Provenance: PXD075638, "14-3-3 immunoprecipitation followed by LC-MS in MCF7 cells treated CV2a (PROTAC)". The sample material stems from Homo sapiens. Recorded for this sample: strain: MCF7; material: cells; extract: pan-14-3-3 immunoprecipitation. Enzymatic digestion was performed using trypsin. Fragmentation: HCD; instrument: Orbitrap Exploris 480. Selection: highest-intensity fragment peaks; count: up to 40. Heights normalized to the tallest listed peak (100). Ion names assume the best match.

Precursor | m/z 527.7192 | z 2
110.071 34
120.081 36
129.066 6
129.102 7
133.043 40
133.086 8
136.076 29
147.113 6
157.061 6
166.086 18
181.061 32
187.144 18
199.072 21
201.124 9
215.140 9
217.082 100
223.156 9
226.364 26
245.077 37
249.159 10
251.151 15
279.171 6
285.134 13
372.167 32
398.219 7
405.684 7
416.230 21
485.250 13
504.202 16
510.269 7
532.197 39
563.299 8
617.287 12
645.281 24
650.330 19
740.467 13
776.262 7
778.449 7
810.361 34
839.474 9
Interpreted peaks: y1 +F (166.086); y2 +I (279.171); y3 +H (416.230); y4 +F (563.299); y5 +S (650.330); y6 +C(+57.02) (810.361); y6^2+ (405.684); b2 +DE (245.077); b6 (776.262); y3-18 (398.219); a2 (217.082); int(HI-28) (223.156); int(HI) (251.151); int(FH) (285.134); int(SFH) (372.167); int(SFHI) (485.250); int(C(+57.02)SFH) (532.197); imm H (110.071); imm F (120.081); imm C(cam) (133.043)
Proposed sequence: DEC(+57.02)SFHIF - 99%
Mods: carbamidomethylation on C3 | Chemical formula: C47H63N11O15S | Calculated monoisotopic mass: 1053.4226 Da | Explained intensity: 64% | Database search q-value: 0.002 | From protein: Myosin-14 (MYH14, Q7Z406) | Position in protein: 297-304 | Protein's organism: Homo sapiens | Neutral mass: 1053.424 Da | Order not shown by the fragments: D1-E2